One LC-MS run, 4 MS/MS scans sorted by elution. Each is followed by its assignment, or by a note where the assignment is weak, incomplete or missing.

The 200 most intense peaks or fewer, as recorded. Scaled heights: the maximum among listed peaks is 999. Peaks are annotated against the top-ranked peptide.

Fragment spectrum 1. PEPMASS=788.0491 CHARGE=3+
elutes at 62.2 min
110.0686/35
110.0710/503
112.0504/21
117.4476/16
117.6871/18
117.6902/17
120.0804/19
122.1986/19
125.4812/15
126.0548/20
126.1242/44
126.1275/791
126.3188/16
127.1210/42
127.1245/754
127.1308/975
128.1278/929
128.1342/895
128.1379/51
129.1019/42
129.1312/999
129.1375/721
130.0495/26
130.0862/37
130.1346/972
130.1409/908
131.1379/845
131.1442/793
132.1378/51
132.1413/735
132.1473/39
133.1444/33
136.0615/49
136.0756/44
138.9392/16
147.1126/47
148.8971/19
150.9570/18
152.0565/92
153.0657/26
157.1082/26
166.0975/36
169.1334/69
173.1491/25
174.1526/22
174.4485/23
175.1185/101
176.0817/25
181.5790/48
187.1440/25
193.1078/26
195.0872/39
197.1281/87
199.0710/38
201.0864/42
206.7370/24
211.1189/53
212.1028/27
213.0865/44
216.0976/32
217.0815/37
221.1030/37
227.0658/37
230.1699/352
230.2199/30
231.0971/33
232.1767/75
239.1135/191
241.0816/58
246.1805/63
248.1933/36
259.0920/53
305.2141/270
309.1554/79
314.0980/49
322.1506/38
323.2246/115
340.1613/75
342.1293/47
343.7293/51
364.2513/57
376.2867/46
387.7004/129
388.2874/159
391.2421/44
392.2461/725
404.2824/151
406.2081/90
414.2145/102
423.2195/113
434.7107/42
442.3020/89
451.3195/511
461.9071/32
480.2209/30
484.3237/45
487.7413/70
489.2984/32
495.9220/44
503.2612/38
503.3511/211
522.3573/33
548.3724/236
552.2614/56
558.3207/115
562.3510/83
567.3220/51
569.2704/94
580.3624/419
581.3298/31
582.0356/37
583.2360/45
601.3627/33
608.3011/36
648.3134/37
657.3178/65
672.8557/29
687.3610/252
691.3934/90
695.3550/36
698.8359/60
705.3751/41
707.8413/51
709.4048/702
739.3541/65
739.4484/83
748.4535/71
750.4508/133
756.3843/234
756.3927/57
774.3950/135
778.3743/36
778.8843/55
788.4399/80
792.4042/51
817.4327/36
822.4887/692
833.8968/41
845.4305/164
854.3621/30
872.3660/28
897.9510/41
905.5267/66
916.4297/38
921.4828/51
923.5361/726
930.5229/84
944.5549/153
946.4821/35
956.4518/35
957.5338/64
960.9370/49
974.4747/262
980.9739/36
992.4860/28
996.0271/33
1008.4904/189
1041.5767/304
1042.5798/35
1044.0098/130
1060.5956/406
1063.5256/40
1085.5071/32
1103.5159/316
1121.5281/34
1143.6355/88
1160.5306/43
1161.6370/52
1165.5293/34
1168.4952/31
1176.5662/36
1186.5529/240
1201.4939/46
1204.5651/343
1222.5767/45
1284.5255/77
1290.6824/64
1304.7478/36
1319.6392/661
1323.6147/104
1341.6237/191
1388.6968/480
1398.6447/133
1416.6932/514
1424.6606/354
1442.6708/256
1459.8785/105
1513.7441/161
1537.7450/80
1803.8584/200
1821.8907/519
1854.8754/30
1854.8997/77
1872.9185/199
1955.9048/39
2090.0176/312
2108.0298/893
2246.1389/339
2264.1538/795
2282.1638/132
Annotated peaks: 451.3195 = y1 +K[TMTpro], 580.3624 = y2 +E, 709.4048 = y3 +E, 822.4887 = y4 +L, 923.5361 = y5 +T, 1060.5956 = y6 +H, 1161.6370 = y7 +T, 581.3298 = y7++, 1290.6824 = y8 +E, 392.2461 = b1 +[TMTpro]-S, 489.2984 = b2 +P, 872.3660 = b5 +S[Phospho]ES, 1201.4939 = b8 +AEE, 562.3510 = y2-H2O, 691.3934 = y3-H2O, 905.5267 = y5-H2O, 1143.6355 = y7-H2O, 1872.9185 = y14-H3PO4, 558.3207 = b3-H3PO4, 687.3610 = b4-H3PO4, 774.3950 = b5-H3PO4, 854.3621 = b5-H2O, 845.4305 = b6-H3PO4, 974.4747 = b7-H3PO4, 1103.5159 = b8-H3PO4, 1204.5651 = b9-H3PO4, 1284.5255 = b9-H2O, 1341.6237 = b10-H3PO4, 1442.6708 = b11-H3PO4, 778.3743 = b12-H3PO4++, 364.2513 = a1, 322.1506 = internal-THT-H2O, 340.1613 = internal-THT, 110.0710 = imm H, 305.2141 = intact tag, 126.1242 = reporter, 126.1275 = reporter, 127.1210 = reporter, 127.1245 = reporter, 127.1308 = reporter, 128.1278 = reporter, 128.1342 = reporter, 128.1379 = reporter, 129.1312 = reporter, 129.1375 = reporter, 130.1346 = reporter, 130.1409 = reporter, 131.1379 = reporter, 131.1442 = reporter, 132.1378 = reporter, 132.1413 = reporter, 132.1473 = reporter, 133.1444 = reporter
Assignment: [TMTpro]-SPS[Phospho]ESAEETHTLEEK[TMTpro] [0.55]; else [TMTpro]-SPSES[Phospho]AEETHTLEEK[TMTpro] [0.35]; else [TMTpro]-S[Phospho]PSESAEETHTLEEK[TMTpro] [0.05]
Too few site-determining ions to place the modification firmly.

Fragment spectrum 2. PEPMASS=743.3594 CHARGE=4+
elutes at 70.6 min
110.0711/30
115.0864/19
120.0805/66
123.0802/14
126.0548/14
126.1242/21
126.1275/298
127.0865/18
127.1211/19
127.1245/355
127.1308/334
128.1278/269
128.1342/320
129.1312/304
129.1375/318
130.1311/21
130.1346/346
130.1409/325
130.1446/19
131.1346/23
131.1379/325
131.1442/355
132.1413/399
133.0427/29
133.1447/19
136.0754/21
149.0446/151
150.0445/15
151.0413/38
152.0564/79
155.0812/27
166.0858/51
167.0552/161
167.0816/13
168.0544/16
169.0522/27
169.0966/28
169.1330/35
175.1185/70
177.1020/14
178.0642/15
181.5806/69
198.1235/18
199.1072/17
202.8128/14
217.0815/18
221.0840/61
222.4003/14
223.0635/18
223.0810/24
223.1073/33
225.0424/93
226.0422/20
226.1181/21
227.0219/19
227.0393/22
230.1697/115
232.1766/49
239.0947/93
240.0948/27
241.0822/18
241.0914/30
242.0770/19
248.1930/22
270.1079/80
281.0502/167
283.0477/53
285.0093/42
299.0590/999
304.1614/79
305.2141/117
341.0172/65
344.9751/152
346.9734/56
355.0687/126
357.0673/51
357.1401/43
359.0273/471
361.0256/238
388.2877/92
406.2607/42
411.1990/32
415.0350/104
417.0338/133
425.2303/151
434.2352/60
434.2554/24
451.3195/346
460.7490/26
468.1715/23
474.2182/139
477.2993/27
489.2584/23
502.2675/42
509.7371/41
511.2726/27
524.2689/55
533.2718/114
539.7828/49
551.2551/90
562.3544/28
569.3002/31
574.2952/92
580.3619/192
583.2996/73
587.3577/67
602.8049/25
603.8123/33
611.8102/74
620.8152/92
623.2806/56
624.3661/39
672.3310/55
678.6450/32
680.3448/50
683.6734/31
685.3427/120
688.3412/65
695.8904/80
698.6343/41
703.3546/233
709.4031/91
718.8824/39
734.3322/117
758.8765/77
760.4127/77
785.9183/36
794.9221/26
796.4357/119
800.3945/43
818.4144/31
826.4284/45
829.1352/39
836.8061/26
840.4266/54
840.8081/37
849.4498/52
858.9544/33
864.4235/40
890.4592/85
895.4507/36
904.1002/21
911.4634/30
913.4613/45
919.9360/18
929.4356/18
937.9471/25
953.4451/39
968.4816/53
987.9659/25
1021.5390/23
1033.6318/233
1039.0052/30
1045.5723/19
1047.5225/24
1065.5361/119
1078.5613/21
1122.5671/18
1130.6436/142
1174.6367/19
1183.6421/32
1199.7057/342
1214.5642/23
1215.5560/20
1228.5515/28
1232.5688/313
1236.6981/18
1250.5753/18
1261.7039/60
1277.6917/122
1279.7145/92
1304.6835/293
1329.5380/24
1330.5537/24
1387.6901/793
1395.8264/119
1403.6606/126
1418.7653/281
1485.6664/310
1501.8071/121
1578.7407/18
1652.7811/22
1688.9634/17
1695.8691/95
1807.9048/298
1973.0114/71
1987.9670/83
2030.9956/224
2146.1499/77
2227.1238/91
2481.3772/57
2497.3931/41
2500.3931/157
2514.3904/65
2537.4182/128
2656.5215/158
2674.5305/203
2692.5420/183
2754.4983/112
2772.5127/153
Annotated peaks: 451.3195 = y1 +K[TMTpro], 580.3619 = y2 +E, 709.4031 = y3 +E, 796.4357 = y4 +S, 911.4634 = y5 +D, 968.4816 = y6 +G, 1065.5361 = y7 +P, 533.2718 = y7++, 919.9360 = y14++, 477.2993 = b2 +[TMTpro]-AT, 624.3661 = b3 +F, 1403.6606 = b11, 758.8765 = b12++ +I, 953.4451 = b15++ +TC[Carbamidomethyl]Q, 562.3544 = y2-H2O, 1047.5225 = y7-H2O, 524.2689 = y7-H2O++, 603.8123 = b10-H3PO4++, 1418.7653 = b12-H3PO4, 760.4127 = b13-H3PO4++, 800.3945 = b13-H2O++, 840.4266 = b14-H3PO4++, 1807.9048 = b15-H3PO4, 1039.0052 = b18-H3PO4++, 120.0805 = imm F, 133.0427 = imm C(cam), 305.2141 = intact tag, 126.1242 = reporter, 126.1275 = reporter, 127.1211 = reporter, 127.1245 = reporter, 127.1308 = reporter, 128.1278 = reporter, 128.1342 = reporter, 129.1312 = reporter, 129.1375 = reporter, 130.1311 = reporter, 130.1346 = reporter, 130.1409 = reporter, 130.1446 = reporter, 131.1346 = reporter, 131.1379 = reporter, 131.1442 = reporter, 132.1413 = reporter, 133.1447 = reporter
Assignment: [TMTpro]-ATFAGGS[Phospho]RDGVITC[Carbamidomethyl]QPGDSEEK[TMTpro] [0.45]; else [TMTpro]-AT[Phospho]FAGGSRDGVITC[Carbamidomethyl]QPGDSEEK[TMTpro] [0.40]
Too few site-determining ions to place the modification firmly.

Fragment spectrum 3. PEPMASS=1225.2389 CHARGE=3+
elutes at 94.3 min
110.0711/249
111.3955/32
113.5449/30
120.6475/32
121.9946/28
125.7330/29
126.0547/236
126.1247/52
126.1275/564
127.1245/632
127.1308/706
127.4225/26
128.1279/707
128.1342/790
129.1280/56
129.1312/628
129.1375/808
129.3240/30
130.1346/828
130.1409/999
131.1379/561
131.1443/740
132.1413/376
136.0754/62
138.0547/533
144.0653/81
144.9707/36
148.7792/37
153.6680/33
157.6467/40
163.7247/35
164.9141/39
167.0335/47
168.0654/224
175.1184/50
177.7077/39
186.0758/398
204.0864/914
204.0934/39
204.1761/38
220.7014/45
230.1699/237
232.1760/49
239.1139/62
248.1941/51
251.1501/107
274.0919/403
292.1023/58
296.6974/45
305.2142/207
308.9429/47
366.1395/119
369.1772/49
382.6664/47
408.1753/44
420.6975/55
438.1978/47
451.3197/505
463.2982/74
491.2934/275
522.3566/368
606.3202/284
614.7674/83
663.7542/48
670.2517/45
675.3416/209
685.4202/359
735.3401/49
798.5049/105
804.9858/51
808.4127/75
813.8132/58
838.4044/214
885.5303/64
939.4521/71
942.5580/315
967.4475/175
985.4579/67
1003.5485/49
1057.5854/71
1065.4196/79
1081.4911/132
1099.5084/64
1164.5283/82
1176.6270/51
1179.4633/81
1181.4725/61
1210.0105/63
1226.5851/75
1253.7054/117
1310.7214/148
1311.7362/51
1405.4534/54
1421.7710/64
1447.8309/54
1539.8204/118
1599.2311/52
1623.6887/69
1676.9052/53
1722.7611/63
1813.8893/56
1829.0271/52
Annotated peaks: 451.3197 = y1 +K[TMTpro], 522.3566 = y2 +A, 685.4202 = y3 +Y, 798.5049 = y4 +L, 885.5303 = y5 +S, 942.5580 = y6 +G, 1057.5854 = y7 +D, 1253.7054 = y9 +PV, 1310.7214 = y10 +G, 1539.8204 = y12 +TQ, 1676.9052 = y13 +H, 491.2934 = b1 +[TMTpro]-W, 606.3202 = b2 +D, 1065.4196 = b5 +S[Phospho]YE, 1179.4633 = b6 +N, 1421.7710 = y11-NH3, 675.3416 = b3-H3PO4, 838.4044 = b4-H3PO4, 967.4475 = b5-H3PO4, 1081.4911 = b6-H3PO4, 463.2982 = a1, 239.1139 = internal-HT, 251.1501 = internal-LH, 369.1772 = internal-GPVD, 110.0711 = imm H, 136.0754 = imm Y, 305.2142 = intact tag, 126.1247 = reporter, 126.1275 = reporter, 127.1245 = reporter, 127.1308 = reporter, 128.1279 = reporter, 128.1342 = reporter, 129.1280 = reporter, 129.1312 = reporter, 129.1375 = reporter, 130.1346 = reporter, 130.1409 = reporter, 131.1379 = reporter, 131.1443 = reporter, 132.1413 = reporter, 1311.7362 = y10 13C
Assignment: [TMTpro]-WDS[Phospho]YENM[Oxidation]SADGEVLHTQGPVDGSLYAK[TMTpro] [0.99]
PTMs: a TMTpro tag on the N-terminus, phosphorylation on S3, oxidation on M7 and a TMTpro tag on K27; Calculated mass: 3672.6941 Da; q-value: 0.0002

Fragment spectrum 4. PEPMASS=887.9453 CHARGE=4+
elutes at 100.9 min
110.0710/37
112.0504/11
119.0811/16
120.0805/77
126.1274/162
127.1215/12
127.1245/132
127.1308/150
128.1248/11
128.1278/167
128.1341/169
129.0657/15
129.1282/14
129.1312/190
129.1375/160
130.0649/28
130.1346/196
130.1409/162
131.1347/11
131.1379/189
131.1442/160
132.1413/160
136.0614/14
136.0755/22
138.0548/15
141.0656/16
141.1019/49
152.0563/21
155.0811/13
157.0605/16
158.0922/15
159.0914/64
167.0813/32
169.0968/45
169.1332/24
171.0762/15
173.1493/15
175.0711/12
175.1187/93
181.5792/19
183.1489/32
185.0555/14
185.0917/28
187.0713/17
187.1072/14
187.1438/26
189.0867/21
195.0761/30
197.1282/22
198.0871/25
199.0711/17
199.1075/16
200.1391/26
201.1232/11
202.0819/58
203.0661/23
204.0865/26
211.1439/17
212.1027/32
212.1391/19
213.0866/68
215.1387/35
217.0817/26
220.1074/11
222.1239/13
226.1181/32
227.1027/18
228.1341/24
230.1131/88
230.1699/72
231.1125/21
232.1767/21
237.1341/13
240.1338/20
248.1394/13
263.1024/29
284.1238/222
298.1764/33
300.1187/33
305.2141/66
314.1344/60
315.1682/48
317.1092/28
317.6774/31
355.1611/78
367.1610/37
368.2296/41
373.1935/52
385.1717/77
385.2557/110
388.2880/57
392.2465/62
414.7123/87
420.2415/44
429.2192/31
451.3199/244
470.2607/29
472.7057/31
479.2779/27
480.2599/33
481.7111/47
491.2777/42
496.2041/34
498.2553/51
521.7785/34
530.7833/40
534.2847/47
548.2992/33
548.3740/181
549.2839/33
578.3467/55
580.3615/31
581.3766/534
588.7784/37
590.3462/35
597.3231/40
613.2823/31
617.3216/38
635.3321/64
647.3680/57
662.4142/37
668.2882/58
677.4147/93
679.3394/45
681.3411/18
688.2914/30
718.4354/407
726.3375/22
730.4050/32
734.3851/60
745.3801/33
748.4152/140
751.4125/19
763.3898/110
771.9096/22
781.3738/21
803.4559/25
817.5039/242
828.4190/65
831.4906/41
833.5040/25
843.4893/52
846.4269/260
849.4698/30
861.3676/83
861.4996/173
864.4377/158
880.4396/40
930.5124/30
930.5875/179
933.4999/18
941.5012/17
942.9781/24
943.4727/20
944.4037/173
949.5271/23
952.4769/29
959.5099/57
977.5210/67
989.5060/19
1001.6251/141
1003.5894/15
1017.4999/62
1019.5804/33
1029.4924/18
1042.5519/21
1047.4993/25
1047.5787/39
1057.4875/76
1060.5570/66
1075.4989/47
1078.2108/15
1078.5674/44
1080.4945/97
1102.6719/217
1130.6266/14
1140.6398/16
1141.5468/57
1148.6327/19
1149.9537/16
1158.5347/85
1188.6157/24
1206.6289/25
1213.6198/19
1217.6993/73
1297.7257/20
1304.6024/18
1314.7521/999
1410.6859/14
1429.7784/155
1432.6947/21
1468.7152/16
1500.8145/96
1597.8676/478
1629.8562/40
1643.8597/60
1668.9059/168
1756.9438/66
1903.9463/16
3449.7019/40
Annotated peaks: 175.1187 = y1 +R, 385.2557 = y3 +PI, 581.3766 = y5 +PV, 718.4354 = y6 +H, 817.5039 = y7 +V, 930.5875 = y8 +I, 1001.6251 = y9 +A, 1102.6719 = y10 +T, 368.2296 = y10+++, 1217.6993 = y11 +D, 1314.7521 = y12 +P, 1429.7784 = y13 +D, 1500.8145 = y14 +A, 1597.8676 = y15 +P, 1668.9059 = y16 +A, 392.2465 = b1 +[TMTpro]-S, 861.3676 = b5, 1075.4989 = b7 +TL, 1304.6024 = b9 +TQ, 158.0922 = y1-NH3, 1297.7257 = y12-NH3, 548.2992 = b3-H3PO4, 635.3321 = b4-H3PO4, 763.3898 = b5-H3PO4, 864.4377 = b6-H3PO4, 944.4037 = b6-H2O, 977.5210 = b7-H3PO4, 1057.4875 = b7-H2O, 1078.5674 = b8-H3PO4, 1158.5347 = b8-H2O, 1206.6289 = b9-H3PO4, 1468.7152 = b11-H3PO4, 1047.4993 = a7, 141.1019 = internal-AP-CO, 157.0605 = internal-SS-H2O, 169.0968 = internal-AP, 169.1332 = internal-PV-CO, 175.0711 = internal-SS, 183.1489 = internal-PI-CO, 185.0555 = internal-DS-H2O, 185.0917 = internal-DP-CO, 187.0713 = internal-AD, 187.1438 = internal-TL-CO, 189.0867 = internal-DT-CO, 197.1282 = internal-PV, 199.0711 = internal-DT-H2O, 200.1391 = internal-NI-CO, 202.0819 = internal-SN, 203.0661 = internal-DS, 211.1439 = internal-PI, 212.1027 = internal-QT-H2O, 213.0866 = internal-DP, 215.1387 = internal-TL, 217.0817 = internal-DT, 228.1341 = internal-NI, 230.1131 = internal-QT, 237.1341 = internal-VH, 240.1338 = internal-APA, 263.1024 = internal-FD, 284.1238 = internal-PAD, 314.1344 = internal-PDT, 315.1682 = internal-SNI, 317.1092 = internal-DSN, 355.1611 = internal-APAD, 385.1717 = internal-PDTA, 496.2041 = internal-PADPD, 498.2553 = internal-PDTAI, 597.3231 = internal-PDTAIV, 110.0710 = imm H, 120.0805 = imm F, 305.2141 = intact tag, 126.1274 = reporter, 127.1215 = reporter, 127.1245 = reporter, 127.1308 = reporter, 128.1248 = reporter, 128.1278 = reporter, 128.1341 = reporter, 129.1282 = reporter, 129.1312 = reporter, 129.1375 = reporter, 130.1346 = reporter, 130.1409 = reporter, 131.1347 = reporter, 131.1379 = reporter, 131.1442 = reporter, 132.1413 = reporter
Assignment: [TMTpro]-SS[Phospho]SSQTLTQFDSNIAPADPDTAIVHPVPIR [0.35]; else [TMTpro]-SSSS[Phospho]QTLTQFDSNIAPADPDTAIVHPVPIR [0.30]; else [TMTpro]-SSS[Phospho]SQTLTQFDSNIAPADPDTAIVHPVPIR [0.30]
Too few site-determining ions to place the modification firmly.

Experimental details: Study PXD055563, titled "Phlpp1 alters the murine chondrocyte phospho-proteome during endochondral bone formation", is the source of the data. The sample was taken from Mus musculus. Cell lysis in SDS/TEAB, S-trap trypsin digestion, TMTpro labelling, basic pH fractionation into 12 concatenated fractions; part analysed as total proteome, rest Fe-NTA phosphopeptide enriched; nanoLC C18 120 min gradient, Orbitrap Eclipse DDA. Experimental condition: material: chondrocytes; extract: phosphopeptide enriched (Fe-NTA); fraction: 04. Proteolysis was carried out with trypsin.